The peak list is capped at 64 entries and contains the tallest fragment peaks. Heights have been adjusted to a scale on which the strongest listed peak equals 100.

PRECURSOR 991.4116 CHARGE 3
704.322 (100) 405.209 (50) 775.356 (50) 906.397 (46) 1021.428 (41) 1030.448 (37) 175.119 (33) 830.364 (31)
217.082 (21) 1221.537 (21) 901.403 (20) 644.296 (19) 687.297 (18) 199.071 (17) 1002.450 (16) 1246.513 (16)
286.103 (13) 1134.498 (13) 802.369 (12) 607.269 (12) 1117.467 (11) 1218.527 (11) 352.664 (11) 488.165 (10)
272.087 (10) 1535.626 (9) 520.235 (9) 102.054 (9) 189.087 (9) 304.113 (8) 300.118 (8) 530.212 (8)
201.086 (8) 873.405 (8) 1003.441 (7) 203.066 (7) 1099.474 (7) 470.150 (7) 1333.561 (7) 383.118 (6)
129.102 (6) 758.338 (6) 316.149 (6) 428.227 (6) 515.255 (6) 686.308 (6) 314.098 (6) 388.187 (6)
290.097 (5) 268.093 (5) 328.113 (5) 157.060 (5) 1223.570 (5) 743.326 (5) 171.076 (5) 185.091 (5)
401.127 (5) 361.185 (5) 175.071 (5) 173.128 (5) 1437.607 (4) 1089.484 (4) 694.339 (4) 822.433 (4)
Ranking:
- SPSRSEGEAESESSDSESLDMAPSDTER | 99%
Modified residues: none
Calculated monoisotopic mass: 2971.2109 Da
Explained intensity: 90%
Bonds covered: 21 of 27
Assigned peaks: y6+ = 704.322; y3+ = 405.209; y7+ = 775.356; y8+ = 906.397; y9+ = 1021.428; b10+ = 1030.448; y1+ = 175.119; b8+ = 830.364; int SE = 217.082; y11+ = 1221.537; b9+ = 901.403; b6+ = 644.296; y6-NH3+ = 687.297; int SE-H2O = 199.071; a10+ = 1002.450; b12+ = 1246.513; int SES-H2O = 286.103; y10+ = 1134.498; a8+ = 802.369; y5+ = 607.269; b11+ = 1117.467; a12+ = 1218.527; y6++ = 352.664; int SSD-H2O = 272.087; b15+ = 1535.626; y4+ = 520.235; imm. E = 102.054; int SE-CO = 189.087; int SES = 304.113; int PSD = 300.118; int PSDTE = 530.212; int EA = 201.086; a9+ = 873.405; int SD = 203.066; b11-H2O+ = 1099.474; b13+ = 1333.561; y7-NH3+ = 758.338; int SLD = 316.149; b4+ = 428.227; b5+ = 515.255; y6-H2O+ = 686.308; y7++ = 388.187; int SSD = 290.097; int SS-H2O = 157.060; b2+ = 185.091; int SS = 175.071; y13+ = 1437.607; a11+ = 1089.484

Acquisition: The sample: run type: standard. Fragmentation | HCD. Material: synthetic peptides.